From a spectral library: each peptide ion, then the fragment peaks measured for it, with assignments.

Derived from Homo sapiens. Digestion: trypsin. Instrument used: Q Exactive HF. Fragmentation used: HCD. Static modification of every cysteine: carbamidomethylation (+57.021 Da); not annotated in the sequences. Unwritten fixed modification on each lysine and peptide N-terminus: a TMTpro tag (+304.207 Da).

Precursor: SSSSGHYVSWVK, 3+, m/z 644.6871
110.072	100	Imm-H
136.076	16	Imm-Y
159.092	4	Imm-W
167.093	7	int(GH-CO)
173.150	1	?
179.170	1	?
195.087	1	int(GH)
230.170	8	?
233.181	6	?
235.144	4	int(YV-CO)
246.124	2	int(SW-CO)
263.139	2	int(YV)
273.135	2	int(HY-CO)
274.119	3	int(SW)
301.130	2	int(HY)
304.677	1	?
305.215	7	tag ion
309.164	2	?
313.683	1	?
346.681	1	?
355.177	1	?
388.288	4	?
392.247	3	b1
401.213	2	?
404.283	1	?
409.717	2	?
410.218	56	?
415.209	2	b6-H2O++
423.714	3	?
424.215	72	b6++
450.318	2	?
451.320	48	y1
479.280	2	b2
491.750	14	?
496.740	2	b7-H2O++
505.747	20	b7++
541.283	3	?
548.374	2	?
549.385	1	?
550.389	28	y2
555.281	5	b8++
566.311	4	b3
589.792	10	b9-H2O++
598.797	4	b9++
625.348	2	a4
635.333	2	b4-H2O
653.343	11	b4
670.370	2	?
682.370	4	a5
692.356	8	b5-H2O
709.363	5	?
710.365	91	b5
710.419	1	?
736.468	12	y3
805.491	2	y4-H2O
819.429	6	a6
823.501	23	y4
847.424	13	b6
922.569	8	y5
982.491	2	a7
1010.485	2	b7
1085.634	2	y6
1127.634	1	?
1133.663	2	?
Probability: 99%